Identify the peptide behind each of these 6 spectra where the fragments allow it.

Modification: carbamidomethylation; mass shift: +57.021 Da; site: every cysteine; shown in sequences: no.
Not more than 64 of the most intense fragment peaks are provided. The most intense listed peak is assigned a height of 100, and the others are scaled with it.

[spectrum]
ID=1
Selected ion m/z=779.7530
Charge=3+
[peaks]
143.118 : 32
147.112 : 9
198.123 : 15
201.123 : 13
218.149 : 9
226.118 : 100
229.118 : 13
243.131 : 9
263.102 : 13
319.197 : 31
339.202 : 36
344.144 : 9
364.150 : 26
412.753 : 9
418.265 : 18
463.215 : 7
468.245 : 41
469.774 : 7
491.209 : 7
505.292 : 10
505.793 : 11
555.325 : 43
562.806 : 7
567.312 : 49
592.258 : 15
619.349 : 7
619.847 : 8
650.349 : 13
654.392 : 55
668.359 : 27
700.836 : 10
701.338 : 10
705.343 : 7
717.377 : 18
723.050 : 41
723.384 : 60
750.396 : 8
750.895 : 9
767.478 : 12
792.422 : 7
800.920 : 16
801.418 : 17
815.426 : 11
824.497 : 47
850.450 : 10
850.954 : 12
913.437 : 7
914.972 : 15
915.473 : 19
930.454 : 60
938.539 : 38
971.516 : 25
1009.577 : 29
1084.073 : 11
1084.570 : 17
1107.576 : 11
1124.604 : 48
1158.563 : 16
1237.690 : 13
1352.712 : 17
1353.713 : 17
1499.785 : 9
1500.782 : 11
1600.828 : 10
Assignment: no peptide assigned

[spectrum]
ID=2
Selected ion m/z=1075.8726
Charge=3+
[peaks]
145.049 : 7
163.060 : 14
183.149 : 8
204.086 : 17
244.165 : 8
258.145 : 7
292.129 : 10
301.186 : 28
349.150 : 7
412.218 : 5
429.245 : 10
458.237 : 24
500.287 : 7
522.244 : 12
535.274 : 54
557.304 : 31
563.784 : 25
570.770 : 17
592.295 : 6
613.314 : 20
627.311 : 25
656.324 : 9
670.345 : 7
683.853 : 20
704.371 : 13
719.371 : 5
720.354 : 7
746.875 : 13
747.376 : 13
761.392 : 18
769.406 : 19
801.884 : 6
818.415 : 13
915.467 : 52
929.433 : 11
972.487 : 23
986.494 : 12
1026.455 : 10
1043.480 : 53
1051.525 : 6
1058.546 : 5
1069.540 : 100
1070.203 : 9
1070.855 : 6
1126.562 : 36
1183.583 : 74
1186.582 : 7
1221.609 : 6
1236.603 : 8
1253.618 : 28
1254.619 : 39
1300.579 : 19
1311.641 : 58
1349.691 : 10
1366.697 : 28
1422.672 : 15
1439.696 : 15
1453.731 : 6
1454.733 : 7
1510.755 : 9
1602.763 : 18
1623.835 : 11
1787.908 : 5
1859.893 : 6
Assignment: [Acetyl]-KELEQVCNPIISGLYQGAGGPGPGGFGAQGPK
Confidence in the match: leaning
Other possibilities: K[Acetyl]ELEQVCNPIISGLYQGAGGPGPGGFGAQGPK [doubtful]
Too few site-determining ions to place the modification firmly.
Labelled peaks for the leading candidate: 244.165 is y2, 258.145 is int. ISG, 292.129 is int. YQ, 301.186 is y3, 349.150 is int. YQG, 412.218 is y4-NH3, 429.245 is y4, 458.237 is y10++, 522.244 is b8++, 535.274 is y12++, 557.304 is y6, 563.784 is y13++, 570.770 is b9++, 592.295 is y14++, 627.311 is b10++, 656.324 is y16++, 670.345 is b5, 683.853 is b11++, 704.371 is y7, 720.354 is y17++, 746.875 is b13-H2O++, 747.376 is b13-H2O++ isotope, 761.392 is y8, 769.406 is b6, 801.884 is y18++, 818.415 is y9, 915.467 is y10, 929.433 is b7, 972.487 is y11, 986.494 is b17++, 1026.455 is b8-NH3, 1043.480 is b8, 1069.540 is y12, 1126.562 is y13, 1183.583 is y14, 1253.618 is b10, 1254.619 is y15, 1311.641 is y16, 1366.697 is b11, 1422.672 is y17-NH3, 1439.696 is y17, 1453.731 is b12, 1454.733 is b12 isotope, 1510.755 is b13, 1602.763 is y18, 1623.835 is b14, 1859.893 is y21

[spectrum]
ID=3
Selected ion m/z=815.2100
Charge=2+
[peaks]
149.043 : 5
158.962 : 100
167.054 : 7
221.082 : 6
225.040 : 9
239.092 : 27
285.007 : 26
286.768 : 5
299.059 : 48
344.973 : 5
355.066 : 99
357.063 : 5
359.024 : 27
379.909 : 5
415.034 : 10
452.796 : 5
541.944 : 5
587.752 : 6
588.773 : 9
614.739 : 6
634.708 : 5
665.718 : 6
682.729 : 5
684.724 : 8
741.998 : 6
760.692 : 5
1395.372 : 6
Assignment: no confident match

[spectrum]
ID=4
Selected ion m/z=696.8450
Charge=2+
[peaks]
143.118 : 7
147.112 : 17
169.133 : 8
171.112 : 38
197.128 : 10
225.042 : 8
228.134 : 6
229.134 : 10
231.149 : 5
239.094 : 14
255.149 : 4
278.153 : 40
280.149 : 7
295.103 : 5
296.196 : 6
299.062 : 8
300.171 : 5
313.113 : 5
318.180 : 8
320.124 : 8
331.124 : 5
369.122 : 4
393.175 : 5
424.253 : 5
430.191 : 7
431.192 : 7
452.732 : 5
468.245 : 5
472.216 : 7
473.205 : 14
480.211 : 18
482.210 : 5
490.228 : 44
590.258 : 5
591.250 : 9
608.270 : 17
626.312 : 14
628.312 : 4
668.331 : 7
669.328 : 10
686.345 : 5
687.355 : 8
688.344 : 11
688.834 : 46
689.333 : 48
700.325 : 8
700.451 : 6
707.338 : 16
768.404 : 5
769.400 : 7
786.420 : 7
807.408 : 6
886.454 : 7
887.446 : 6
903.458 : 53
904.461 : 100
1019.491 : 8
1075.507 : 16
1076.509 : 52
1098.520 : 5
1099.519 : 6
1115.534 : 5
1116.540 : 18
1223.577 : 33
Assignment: [Acetyl]-KFGDPVVQSDMK
Confidence in the match: fairly confident
Other possibilities: none close
Modifications: acetylation on the N-terminus
Molecular formula: C61H97N15O20S
Theoretical neutral mass: 1391.6755 Da
Intensity explained: 50%
Residues whose order the peaks leave open: G3-D4, P5-V6
Labelled peaks: 143.118 is a1, 147.112 is y1, 169.133 is int. PV-CO, 171.112 is b1, 197.128 is int. PV, 228.134 is int. VQ, 278.153 is y2, 296.196 is int. PVV, 300.171 is b2-H2O, 313.113 is int. QSD-H2O, 318.180 is b2, 320.124 is int. FGD, 331.124 is int. QSD, 393.175 is y3, 424.253 is int. PVVQ, 430.191 is int. VQSD, 472.216 is b4-H2O, 473.205 is b4-NH3, 480.211 is y4, 490.228 is b4, 590.258 is y5-H2O, 608.270 is y5, 626.312 is int. PVVQSD, 669.328 is b6-NH3, 686.345 is b6, 689.333 is y6-H2O, 707.338 is y6, 903.458 is y8, 1075.507 is y10, 1115.534 is b10

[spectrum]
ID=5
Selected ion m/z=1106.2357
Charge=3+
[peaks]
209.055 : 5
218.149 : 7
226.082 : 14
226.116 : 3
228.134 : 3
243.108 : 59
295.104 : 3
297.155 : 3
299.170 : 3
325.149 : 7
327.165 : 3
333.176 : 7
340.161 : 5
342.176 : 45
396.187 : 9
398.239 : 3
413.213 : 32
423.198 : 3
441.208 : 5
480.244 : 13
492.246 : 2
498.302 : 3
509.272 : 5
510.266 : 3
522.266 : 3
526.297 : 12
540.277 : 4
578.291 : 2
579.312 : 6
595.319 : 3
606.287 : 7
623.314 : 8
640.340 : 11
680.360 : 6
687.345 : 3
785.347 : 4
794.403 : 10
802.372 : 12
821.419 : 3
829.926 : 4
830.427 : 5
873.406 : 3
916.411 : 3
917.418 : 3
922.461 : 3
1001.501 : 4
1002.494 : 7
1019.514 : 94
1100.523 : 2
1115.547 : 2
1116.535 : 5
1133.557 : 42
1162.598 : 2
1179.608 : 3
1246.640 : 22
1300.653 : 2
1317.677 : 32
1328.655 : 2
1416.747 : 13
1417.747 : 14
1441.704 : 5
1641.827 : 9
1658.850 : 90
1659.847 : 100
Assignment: unknown

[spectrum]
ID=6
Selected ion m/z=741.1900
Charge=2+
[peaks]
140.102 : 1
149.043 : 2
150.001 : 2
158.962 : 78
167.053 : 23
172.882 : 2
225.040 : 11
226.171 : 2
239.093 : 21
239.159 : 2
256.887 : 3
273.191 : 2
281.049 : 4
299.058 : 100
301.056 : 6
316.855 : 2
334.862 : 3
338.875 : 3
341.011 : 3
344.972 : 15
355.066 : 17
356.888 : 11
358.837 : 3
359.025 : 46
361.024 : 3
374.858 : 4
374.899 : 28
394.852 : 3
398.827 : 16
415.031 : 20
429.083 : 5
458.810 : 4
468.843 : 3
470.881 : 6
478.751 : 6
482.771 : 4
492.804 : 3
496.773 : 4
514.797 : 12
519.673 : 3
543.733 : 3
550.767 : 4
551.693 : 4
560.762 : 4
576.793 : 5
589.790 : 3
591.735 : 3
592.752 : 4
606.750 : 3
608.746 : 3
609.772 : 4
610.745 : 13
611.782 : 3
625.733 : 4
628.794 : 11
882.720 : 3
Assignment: unassigned

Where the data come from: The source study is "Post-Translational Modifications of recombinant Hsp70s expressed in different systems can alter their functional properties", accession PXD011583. Sample details: extract: in-gel trypsin digest. Measurements were performed with Q Exactive as the instrument.